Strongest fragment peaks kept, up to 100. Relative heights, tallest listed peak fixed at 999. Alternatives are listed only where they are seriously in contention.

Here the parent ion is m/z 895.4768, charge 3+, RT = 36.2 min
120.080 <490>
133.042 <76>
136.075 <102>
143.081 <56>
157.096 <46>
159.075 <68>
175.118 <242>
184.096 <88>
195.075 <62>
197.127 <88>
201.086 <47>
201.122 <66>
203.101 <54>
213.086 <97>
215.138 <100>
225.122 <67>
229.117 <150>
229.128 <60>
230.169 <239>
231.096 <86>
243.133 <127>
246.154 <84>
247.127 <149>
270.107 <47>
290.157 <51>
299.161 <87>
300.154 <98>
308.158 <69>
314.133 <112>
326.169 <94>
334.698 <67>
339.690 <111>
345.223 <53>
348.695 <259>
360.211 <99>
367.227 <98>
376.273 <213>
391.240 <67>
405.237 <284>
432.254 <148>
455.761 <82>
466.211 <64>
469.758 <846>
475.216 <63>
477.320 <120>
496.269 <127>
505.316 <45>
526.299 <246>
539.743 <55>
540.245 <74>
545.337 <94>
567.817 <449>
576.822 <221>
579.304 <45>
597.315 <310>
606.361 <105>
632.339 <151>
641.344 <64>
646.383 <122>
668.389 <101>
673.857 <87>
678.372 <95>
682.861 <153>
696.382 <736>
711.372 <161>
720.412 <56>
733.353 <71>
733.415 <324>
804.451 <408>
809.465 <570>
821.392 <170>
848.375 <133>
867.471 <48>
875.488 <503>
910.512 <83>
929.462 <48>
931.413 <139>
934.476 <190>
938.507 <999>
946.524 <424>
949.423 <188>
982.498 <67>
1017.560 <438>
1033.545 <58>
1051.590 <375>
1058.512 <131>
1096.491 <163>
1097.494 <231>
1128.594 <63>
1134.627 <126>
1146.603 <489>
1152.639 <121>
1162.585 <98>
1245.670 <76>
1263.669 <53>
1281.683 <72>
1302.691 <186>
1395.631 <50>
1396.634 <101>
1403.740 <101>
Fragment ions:
* 175.118 = y1+ +R
* 246.154 = y2+ +A
* 345.223 = y3+ +V
* 432.254 = y4+ +S
* 545.337 = y5+ +I
* 646.383 = y6+ +T
* 733.415 = y7+ +S
* 804.451 = y8+ +A
* 875.488 = y9+ +A
* 946.524 = y10+ +A
* 1017.560 = y11+ +A
* 1146.603 = y12+ +E
* 1245.670 = y13+ +V
* 1302.691 = y14+ +G
* 1403.740 = y15+ +T
* 367.227 = b1+ +[TMT6plex]-H
* 496.269 = b2+ +E
* 597.315 = b3+ +T
* 299.161 = b3++
* 696.382 = b4+ +V
* 348.695 = b4++
* 809.465 = b5+ +L
* 405.237 = b5++
* 938.507 = b6+ +E
* 469.758 = b6++
* 1051.590 = b7+ +L
* 526.299 = b7++
* 1152.639 = b8+ +T
* 576.822 = b8++
* 1281.683 = b9+ +E
* 641.344 = b9++
* 229.128 = y2-NH3+
* 1128.594 = y12-H2O+
* 579.304 = b3-H2O+
* 290.157 = b3-H2O++
* 678.372 = b4-H2O+
* 339.690 = b4-H2O++
* 1134.627 = b8-H2O+
* 567.817 = b8-H2O++
* 1263.669 = b9-H2O+
* 632.339 = b9-H2O++
* 682.861 = b10-H2O++
* 711.372 = b11-H2O++
* 668.389 = a4+
* 910.512 = a6+
* 143.081 = int AA
* 157.096 = int GV
* 159.075 = int TG
* 197.127 = int LT-H2O
* 201.086 = int EA
* 201.122 = int TV
* 203.101 = int ET-CO
* 213.086 = int ET-H2O
* 215.138 = int LT
* 225.122 = int LE-H2O
* 229.117 = int VE
* 231.096 = int ET
* 243.133 = int LE
* 300.154 = int VEA
* 230.169 = cleaved tag
Best match: [TMT6plex]-HETVLELTETGVEAAAASTISVAR
Estimated confidence: confident
Mods: a TMT 6/10/11-plex tag on the N-terminus
Calculated monoisotopic mass: 2683.4231 Da
Share of listed intensity explained: 74%
Precursor neutral mass: 2683.409 Da
Residues whose order the peaks leave open: none

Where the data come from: Proteolytic enzyme: trypsin. Tandem mass spectra were obtained by HCD.